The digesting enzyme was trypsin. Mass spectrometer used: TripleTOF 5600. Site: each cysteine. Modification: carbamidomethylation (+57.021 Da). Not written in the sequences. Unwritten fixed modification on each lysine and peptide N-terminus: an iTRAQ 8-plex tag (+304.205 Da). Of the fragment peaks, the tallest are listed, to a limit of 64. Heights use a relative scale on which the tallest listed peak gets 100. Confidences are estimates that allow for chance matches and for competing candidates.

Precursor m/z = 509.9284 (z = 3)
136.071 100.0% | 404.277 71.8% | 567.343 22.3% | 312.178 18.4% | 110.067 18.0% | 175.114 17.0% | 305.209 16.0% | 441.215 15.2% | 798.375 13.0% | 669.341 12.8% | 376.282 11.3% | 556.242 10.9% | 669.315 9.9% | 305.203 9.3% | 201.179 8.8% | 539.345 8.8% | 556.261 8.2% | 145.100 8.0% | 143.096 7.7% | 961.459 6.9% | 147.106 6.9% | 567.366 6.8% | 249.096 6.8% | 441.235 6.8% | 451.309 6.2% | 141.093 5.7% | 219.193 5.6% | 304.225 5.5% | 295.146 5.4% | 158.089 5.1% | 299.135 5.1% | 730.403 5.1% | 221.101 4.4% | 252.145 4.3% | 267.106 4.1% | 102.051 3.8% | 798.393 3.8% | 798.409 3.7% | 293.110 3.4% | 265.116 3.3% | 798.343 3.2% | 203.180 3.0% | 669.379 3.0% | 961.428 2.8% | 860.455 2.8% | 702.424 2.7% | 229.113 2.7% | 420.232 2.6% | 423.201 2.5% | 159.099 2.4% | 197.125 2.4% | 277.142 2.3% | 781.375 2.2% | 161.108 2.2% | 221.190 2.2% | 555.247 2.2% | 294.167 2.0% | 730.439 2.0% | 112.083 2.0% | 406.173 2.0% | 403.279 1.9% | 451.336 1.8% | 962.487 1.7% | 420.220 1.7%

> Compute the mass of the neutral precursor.
It comes to 1526.763 Da, via (m/z − 1.00728) × 3.

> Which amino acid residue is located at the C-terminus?
Arginine, R.

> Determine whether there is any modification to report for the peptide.
No, none.

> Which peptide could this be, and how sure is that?
VYYELDEHR
Assignment confidence: confident, 99%

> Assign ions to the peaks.
y1-NH3: 158.089
y2-H2O: 294.167
y2-NH3: 295.146
cleaved tag: 305.209
y2: 312.178
a1: 376.282
b1: 404.277
y3-H2O: 423.201
y3: 441.215
a2: 539.345
y4: 556.242
b2: 567.343
y5: 669.341
a3: 702.424
b3: 730.403
y6: 798.375
y7: 961.428

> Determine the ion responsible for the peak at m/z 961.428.
m/z 961.428: y7, the last 7 residues (YELDEHR), charge 1+.

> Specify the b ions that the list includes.
b1, b2 and b3.

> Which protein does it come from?
2-oxoglutarate dehydrogenase, mitochondrial (Ahy_A04g017206, A0A445DAD3), residues 932 to 940; the same sequence is also encoded elsewhere (other genes: 1).